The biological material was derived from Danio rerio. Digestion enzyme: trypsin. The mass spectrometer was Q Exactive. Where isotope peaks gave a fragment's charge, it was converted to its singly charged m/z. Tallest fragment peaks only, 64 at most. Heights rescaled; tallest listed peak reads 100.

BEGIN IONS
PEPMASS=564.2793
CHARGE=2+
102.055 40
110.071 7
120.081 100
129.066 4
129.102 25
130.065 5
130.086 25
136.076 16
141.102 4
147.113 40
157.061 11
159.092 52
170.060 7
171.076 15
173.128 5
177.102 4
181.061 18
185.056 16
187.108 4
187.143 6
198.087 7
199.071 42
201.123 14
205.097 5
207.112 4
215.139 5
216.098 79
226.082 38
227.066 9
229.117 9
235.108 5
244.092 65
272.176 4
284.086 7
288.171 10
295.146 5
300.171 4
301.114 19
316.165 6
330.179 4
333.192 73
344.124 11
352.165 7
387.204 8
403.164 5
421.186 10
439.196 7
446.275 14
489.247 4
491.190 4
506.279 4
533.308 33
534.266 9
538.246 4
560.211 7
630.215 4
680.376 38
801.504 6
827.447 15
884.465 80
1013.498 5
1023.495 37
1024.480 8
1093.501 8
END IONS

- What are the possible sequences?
  #1 NEGFFSLWK, probability 99%

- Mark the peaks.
  E immonium: 102.055
F immonium: 120.081
y1-H2O: 129.102
y1-NH3: 130.086
y1: 147.113
W immonium: 159.092
int. SL-CO: 173.128
int. GF-CO: 177.102
int. SL: 201.123
int. GF: 205.097
int. FS-CO: 207.112
a2: 216.098
b2-H2O: 226.082
b2-NH3: 227.066
int. FS: 235.108
b2: 244.092
int. LW-CO: 272.176
b3-NH3: 284.086
int. FF: 295.146
int. LW: 300.171
b3: 301.114
y2-NH3: 316.165
y2: 333.192
int. GFF: 352.165
int. SLW: 387.204
int. GFFS: 439.196
y3: 446.275
y4: 533.308
int. FSLW: 534.266
y5: 680.376
y6: 827.447
y7: 884.465

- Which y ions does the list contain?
  y1, y2, y3, y4, y5, y6 and y7.

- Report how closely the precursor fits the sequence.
  Calculated m/z: 564.2796; error: -0.6 ppm.